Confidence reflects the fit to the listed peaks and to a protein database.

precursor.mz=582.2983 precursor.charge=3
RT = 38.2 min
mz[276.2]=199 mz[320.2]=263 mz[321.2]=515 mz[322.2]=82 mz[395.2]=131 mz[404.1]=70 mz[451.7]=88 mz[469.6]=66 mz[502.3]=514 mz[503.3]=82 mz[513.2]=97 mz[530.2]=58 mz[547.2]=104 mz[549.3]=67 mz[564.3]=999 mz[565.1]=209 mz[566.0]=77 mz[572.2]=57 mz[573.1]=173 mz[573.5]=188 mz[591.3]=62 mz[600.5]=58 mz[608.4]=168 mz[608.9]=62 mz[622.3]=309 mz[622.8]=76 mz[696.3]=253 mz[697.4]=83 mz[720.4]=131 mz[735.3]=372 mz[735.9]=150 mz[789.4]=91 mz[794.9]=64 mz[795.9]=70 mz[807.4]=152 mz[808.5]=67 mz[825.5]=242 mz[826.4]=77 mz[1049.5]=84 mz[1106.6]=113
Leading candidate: (+304.21)-SAQESLEGHPETR (confidence 0.99)
Formula: C66[13C]7H118N20[15N]2O27
Precursor error: +1.1 ppm
Explained intensity: 50%
Taxon: Streptomyces formicae
Precursor neutral mass: 1743.873 Da
Residues whose order the peaks leave open: S1-Q3, P10-E11, T12-R13
Interpreted peaks: 276.2 y2, 502.3 y4, 320.2 y5^2, 696.3 y6, 825.5 y7, 469.6 y8^2, 513.2 y9^2, 591.3 b3, 720.4 b4, 807.4 b5, 1049.5 b7, 1106.6 b8, 622.3 b9^2, 735.3 b11^2, 789.4 b5-H2O, 451.7 b6-H2O^2, 503.3 y4+i, 697.4 y6+i, 808.5 b5+i, 826.4 y7+i

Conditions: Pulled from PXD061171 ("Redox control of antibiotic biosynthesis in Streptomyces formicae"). organism=Streptomyces formicae. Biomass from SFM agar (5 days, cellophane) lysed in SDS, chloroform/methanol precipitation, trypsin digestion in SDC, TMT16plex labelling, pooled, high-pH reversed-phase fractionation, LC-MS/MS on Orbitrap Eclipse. Sample conditions: material: whole-cell biomass; medium: SFM agar; time: 5 days growth. Proteolysis was carried out with trypsin. Acquisition: CID on Orbitrap Eclipse. Fragments were measured at unit resolution, so match them within 0.5 m/z.